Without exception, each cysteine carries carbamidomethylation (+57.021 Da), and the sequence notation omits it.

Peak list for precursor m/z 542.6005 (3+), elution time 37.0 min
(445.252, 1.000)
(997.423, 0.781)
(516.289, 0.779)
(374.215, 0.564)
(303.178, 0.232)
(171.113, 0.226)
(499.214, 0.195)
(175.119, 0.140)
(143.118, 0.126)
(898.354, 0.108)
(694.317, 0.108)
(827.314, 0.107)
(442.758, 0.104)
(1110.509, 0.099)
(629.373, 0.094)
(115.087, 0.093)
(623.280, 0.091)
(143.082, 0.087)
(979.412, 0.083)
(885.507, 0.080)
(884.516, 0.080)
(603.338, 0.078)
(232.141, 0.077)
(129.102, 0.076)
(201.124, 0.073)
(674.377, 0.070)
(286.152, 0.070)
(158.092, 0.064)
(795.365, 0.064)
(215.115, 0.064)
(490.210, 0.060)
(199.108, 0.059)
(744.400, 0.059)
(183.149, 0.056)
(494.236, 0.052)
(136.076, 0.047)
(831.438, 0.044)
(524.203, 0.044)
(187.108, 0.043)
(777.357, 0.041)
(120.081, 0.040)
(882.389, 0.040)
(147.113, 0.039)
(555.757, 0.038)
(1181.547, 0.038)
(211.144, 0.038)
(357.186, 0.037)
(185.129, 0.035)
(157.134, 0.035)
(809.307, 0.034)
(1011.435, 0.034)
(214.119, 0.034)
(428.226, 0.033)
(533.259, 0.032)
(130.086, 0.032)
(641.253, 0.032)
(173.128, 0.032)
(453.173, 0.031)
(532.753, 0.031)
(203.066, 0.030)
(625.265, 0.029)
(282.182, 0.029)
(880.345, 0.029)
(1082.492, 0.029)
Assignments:
mz,ion
175.119,y1 +R
232.141,y2 +G
303.178,y3 +A
374.215,y4 +A
445.252,y5 +A
516.289,y6 +A
629.373,y7 +L
744.400,y8 +D
831.438,y9 +S
171.113,b2 +VA
494.236,b5 +ADH
623.280,b6 +E
694.317,b7 +A
795.365,b8 +T
882.389,b9 +S
997.423,b10 +D
499.214,b10++
1110.509,b11 +L
555.757,b11++
1181.547,b12 +A
158.092,y1-NH3
215.115,y2-NH3
286.152,y3-NH3
357.186,y4-NH3
428.226,y5-NH3
777.357,b8-H2O
979.412,b10-H2O
490.210,b10-H2O++
143.118,a2
115.087,int(AA-CO)
143.082,int(AA)
157.134,int(LA-CO)
185.129,int(LA)
203.066,int(SD)
214.119,int(AAA)
453.173,int(ADHE)
ID: VAADHEATSDLAAAAGR
Probability: 99%
Chemical formula: C66H108N22O26
Calculated mass: 1624.7805 Da
Precursor mass error: -0.5 ppm
Share of listed intensity explained: 79%
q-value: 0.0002
Protein match: Beta-ketoacyl-[acyl-carrier-protein] synthase III (fabH, A0ABX6EJK7)
Protein positions: 45-61
Measured neutral mass: 1624.780 Da
Stretches of unproven order: V1-A2, A3-H5

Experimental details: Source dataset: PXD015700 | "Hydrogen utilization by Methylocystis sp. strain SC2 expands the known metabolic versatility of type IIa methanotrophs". Organism(s): Methylocystis hydrogenophila. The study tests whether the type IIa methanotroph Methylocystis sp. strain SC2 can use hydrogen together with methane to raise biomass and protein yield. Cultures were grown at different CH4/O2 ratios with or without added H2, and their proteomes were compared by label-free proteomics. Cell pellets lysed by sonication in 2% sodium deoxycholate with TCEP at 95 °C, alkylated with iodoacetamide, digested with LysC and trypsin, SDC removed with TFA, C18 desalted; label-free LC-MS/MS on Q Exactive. Cleaved with trypsin. The measurements were made on Q Exactive.